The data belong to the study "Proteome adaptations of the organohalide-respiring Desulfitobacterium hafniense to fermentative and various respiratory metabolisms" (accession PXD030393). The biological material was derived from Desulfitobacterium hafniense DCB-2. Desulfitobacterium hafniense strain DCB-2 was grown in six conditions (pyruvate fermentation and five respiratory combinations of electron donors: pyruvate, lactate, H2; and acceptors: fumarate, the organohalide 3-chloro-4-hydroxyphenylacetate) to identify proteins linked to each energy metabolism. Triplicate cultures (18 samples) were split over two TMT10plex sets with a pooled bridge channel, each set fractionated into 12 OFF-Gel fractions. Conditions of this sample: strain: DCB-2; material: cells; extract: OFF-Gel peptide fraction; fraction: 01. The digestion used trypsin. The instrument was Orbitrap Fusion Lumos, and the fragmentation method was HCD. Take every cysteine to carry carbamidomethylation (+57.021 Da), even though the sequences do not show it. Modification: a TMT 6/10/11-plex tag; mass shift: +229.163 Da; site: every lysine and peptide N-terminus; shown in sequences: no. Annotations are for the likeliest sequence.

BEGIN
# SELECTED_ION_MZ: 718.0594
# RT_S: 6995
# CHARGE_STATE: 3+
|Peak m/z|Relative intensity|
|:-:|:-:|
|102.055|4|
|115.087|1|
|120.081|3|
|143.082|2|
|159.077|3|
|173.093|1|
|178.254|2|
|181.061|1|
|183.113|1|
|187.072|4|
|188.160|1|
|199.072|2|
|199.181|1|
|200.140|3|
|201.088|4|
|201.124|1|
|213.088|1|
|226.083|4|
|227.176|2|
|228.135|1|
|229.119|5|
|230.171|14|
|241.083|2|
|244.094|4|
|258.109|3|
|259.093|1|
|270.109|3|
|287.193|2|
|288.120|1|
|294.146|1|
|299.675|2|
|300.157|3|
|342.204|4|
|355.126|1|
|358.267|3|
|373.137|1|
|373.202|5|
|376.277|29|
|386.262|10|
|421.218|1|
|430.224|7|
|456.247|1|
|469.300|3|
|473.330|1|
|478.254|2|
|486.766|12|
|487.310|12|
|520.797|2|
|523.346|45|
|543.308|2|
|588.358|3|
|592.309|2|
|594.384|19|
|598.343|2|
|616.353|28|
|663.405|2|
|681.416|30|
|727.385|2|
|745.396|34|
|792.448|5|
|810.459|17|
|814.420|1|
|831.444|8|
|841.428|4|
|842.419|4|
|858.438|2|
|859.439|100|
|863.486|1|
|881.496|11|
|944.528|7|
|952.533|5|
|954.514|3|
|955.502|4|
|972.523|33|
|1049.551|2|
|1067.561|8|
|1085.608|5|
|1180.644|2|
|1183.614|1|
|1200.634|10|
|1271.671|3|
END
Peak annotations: {"y1": 376.277, "y2": 523.346, "y3": 594.384, "y4": 681.416, "y5": 810.459, "y6": 881.496, "y7": 952.533, "y8": 1067.561, "y9": 1180.644, "b1": 287.193, "b2": 386.262, "b3": 487.310, "b4": 616.353, "b5": 745.396, "b6": 859.439, "b7": 972.523, "b8": 1085.608, "b9": 1200.634, "b10": 1271.671, "y4-H2O": 663.405, "y5-H2O": 792.448, "y6-H2O": 863.486, "y8-H2O": 1049.551, "b3-H2O": 469.300, "b4-H2O": 598.343, "b5-H2O": 727.385, "b6-H2O": 841.428, "b6-NH3": 842.419, "b7-H2O": 954.514, "b7-NH3": 955.502, "b9-NH3": 1183.614, "a2": 358.267, "a4": 588.358, "a6": 831.444, "a7": 944.528, "internal-AA-CO": 115.087, "internal-AA": 143.082, "internal-SA": 159.077, "internal-AE-CO": 173.093, "internal-VT-H2O": 183.113, "internal-DA": 187.072, "internal-LL-CO": 199.181, "internal-NL-CO": 200.140, "internal-AE": 201.088, "internal-VT": 201.124, "internal-EN-H2O": 226.083, "internal-LL": 227.176, "internal-NL": 228.135, "internal-LD": 229.119, "internal-EE-H2O": 241.083, "internal-EN": 244.094, "internal-DAA": 258.109, "internal-EE": 259.093, "internal-AES-H2O": 270.109, "internal-AES": 288.120, "internal-LDA": 300.157, "internal-LLD": 342.204, "internal-EEN-H2O": 355.126, "internal-EEN": 373.137, "internal-NLLD": 456.247, "imm E": 102.055, "imm F": 120.081, "whole tag": 230.171}
ID: GVTEENLLDAAESAFK [0.99]
Formula: C89[13C]8H156N20[15N]2O32 | Calculated monoisotopic mass: 2151.1465 Da | Bonds covered: 15 of 15 | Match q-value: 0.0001 | Protein match: Radical SAM domain protein (Dhaf_4341, B8FUS6) | Position in protein: 389-404 | Organism: Desulfitobacterium hafniense | Residues whose order the peaks leave open: none